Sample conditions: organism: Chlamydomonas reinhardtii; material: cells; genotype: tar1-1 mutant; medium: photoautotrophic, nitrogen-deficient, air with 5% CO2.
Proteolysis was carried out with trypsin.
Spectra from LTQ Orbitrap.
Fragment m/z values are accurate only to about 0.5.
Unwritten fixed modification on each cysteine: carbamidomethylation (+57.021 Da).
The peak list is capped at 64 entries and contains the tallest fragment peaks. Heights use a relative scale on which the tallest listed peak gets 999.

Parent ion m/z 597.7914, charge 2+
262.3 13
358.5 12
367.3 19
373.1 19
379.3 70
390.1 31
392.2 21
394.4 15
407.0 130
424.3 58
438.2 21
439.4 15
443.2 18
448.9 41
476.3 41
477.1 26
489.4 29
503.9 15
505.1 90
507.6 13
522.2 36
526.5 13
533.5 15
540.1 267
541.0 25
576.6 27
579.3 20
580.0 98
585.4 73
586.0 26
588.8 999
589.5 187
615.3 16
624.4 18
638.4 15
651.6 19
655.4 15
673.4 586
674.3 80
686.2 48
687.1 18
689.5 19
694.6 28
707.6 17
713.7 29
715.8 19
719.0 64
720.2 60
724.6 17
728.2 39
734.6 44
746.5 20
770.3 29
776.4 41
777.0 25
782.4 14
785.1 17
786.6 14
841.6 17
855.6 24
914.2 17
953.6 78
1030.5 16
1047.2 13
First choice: QLS[Phospho]LPSVQDK (99%)
PTMs: phosphorylation on S3
Molecular formula: C48H84N13O20P
Mass error: -0.9 ppm
Matched intensity: 51%
Precursor neutral mass: 1193.568 Da
Peak assignments:
- 390.1: y3+
- 489.4: y4+
- 673.4: y6+
- 953.6: y8+
- 522.2: b4+
- 855.6: y8-H3PO4+
- 392.2: b3-NH3+
- 424.3: b4-H3PO4+
- 505.1: b4-NH3+
- 588.8: precursor-H2O++
- 674.3: y6+ isotope